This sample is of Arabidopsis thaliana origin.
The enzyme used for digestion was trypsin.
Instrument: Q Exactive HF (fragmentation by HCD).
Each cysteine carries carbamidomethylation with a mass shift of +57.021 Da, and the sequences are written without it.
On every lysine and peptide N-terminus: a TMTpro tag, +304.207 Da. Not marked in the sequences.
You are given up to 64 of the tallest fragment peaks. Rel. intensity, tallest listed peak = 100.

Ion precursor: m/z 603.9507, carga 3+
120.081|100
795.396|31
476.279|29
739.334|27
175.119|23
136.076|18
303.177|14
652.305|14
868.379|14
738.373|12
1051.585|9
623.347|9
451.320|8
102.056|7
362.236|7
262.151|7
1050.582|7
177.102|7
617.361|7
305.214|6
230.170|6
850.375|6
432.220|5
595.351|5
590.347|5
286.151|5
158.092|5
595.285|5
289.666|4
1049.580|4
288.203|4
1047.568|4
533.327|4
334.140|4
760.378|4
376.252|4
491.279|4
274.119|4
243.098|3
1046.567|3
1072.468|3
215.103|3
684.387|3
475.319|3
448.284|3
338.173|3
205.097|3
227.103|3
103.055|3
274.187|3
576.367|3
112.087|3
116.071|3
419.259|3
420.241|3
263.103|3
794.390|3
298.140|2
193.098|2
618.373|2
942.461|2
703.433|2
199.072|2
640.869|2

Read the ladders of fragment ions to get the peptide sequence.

Precursor neutral mass is 1808.830 Da (m/z 603.9507, charge state 3+).

The y ladder begins at 19.018 (water plus a proton) and is read from the C-terminus:
y1 175.119: +156.101 = R
y2 303.177: +128.058 = Q
y3 432.220: +129.043 = E
y4 595.285: +163.065 = Y
y5 652.305: +57.020 = G
y6 739.334: +87.029 = S
y7 868.379: +129.045 = E
y9 1072.468: +204.089 = a gap that could be F + G
Between the last y ion and the whole peptide (MH+): 737.37 = unidentified residues

Beginning at a proton (1.007), read the b ions from the N-terminus:
b1 362.236: +361.229 = G with the terminal +304.21
b2 476.279: +114.043 = N
b3 623.347: +147.068 = F
b4 738.373: +115.026 = D
b5 795.396: +57.023 = G
b6 942.461: +147.065 = F

matched_peptide = GNFDGFESGYEQR; calculated_mass = 1808.829 Da.

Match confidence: 99%
Annotation: 120.081 Imm-F, 795.396 b5, 476.279 b2, 739.334 y6, 175.119 y1, 136.076 Imm-Y, 303.177 y2, 652.305 y5, 868.379 y7, 738.373 b4, 623.347 b3, 102.056 Imm-E, 362.236 b1, 177.102 internal GF-CO, 305.214 intact tag, 850.375 y7-H2O, 432.220 y3, 595.351 a3, 286.151 y2-NH3, 158.092 y1-NH3, 595.285 y4, 334.140 internal GFE, 1072.468 y9, 448.284 a2, 205.097 internal GF, 112.087 Imm-R-NH3, 263.103 internal FD, 942.461 b6